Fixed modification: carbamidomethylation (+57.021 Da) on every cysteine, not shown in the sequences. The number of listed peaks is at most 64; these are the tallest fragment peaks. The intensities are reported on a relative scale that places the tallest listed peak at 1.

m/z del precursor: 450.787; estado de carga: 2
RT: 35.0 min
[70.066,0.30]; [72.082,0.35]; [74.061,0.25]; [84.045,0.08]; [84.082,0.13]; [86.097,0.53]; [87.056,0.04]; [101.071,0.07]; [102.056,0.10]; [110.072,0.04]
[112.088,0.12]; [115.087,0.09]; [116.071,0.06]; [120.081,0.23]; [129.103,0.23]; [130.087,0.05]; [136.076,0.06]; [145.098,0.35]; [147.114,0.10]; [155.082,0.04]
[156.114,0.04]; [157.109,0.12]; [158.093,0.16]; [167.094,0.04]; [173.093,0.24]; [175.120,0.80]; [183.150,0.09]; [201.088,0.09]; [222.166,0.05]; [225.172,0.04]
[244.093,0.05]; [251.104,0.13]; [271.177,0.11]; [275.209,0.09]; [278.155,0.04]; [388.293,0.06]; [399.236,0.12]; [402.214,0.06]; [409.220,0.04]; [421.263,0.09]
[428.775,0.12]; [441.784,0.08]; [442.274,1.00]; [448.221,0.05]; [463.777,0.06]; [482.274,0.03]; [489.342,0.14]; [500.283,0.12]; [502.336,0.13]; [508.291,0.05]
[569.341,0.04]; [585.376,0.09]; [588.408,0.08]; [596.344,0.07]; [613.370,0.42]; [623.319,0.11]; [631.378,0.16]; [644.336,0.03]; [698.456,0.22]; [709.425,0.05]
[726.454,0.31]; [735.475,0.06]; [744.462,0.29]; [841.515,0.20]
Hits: no peptide assigned

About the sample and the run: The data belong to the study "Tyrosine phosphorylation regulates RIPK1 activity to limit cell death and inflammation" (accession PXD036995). Organism of origin: Homo sapiens. Recorded for this sample: strain: HEK293T; material: cells; genotype: overexpression of Flag-tagged human RIPK1; treatment: anti-Flag pull-down of Flag-RIPK1; extract: anti-Flag immunoprecipitate, in-gel tryptic digest. Proteins were proteolysed with trypsin. Recorded with HCD fragmentation (instrument: Orbitrap Fusion).